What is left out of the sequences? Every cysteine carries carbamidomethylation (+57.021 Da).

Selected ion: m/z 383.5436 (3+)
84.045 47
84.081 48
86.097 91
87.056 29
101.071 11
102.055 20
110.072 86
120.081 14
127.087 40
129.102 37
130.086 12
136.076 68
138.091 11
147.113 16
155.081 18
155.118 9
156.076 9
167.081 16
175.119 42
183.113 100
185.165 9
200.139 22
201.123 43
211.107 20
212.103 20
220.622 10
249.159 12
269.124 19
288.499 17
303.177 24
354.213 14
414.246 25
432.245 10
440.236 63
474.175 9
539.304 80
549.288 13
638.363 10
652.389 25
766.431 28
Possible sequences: {"EVGPNIVHQR": 0.99}
Precursor error: -0.7 ppm
Matched intensity: 62%
Cleavages seen: 7 of 9
Measured neutral mass: 1147.609 Da
Fragment annotation: y1 (175.119); y2 (303.177); y3 (440.236); y3^2+ (220.622); y4 (539.304); y5 (652.389); y6 (766.431); y7^2+ (432.245); y7^3+ (288.499); b2-H2O (211.107); a1 (102.055); a2 (201.123); int. GP-CO (127.087); int. GP (155.081); int. PN (212.103); int. GPN (269.124); imm E-H2O (84.045); imm L/I (86.097); imm N (87.056); imm Q (101.071); imm H (110.072)

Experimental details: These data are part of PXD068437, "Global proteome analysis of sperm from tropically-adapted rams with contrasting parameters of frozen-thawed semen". Sampled organism(s): Ovis aries. Label-free shotgun proteomics of sperm from tropically adapted hair rams classified as high or low semen freezability based on the loss of post-thaw motility. Each ram contributed two pooled sperm samples, from odd- and even-numbered collection days, each run in technical duplicate. The aim was to find proteins linked to sperm cryotolerance. Sample details: strain: hair sheep. The proteins underwent trypsin digestion. The instrument used was Q Exactive Plus.